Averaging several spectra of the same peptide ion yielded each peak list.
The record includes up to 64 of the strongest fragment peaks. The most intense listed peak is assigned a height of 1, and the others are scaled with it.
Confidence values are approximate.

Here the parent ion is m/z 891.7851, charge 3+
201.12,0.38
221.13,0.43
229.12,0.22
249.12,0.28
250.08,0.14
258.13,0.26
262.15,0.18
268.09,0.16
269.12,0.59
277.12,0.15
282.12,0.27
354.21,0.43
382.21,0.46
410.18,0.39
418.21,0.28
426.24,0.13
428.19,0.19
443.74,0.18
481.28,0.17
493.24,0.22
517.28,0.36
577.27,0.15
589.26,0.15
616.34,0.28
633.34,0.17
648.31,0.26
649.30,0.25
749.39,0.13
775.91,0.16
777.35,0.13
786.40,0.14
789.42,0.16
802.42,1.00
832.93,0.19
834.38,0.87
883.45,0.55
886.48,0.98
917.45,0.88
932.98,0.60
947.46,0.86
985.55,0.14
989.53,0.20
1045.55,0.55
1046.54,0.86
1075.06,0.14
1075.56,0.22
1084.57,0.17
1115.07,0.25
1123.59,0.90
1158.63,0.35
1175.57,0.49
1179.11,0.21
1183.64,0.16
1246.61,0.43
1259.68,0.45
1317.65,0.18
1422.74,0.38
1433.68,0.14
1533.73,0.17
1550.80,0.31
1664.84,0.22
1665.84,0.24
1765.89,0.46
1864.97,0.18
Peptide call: DLFEGLVN[Deamidated]QN[Deamidated]EKGEIVPGVATQWK
Reliability: 60%
Fragment assignments:
a2 201.12
b2 229.12
y8^2+ 443.74
y5 633.34
y7 789.42
y8 886.48
y9 985.55

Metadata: The origin of the sample is Escherichia coli. Fragmentation was carried out by HCD.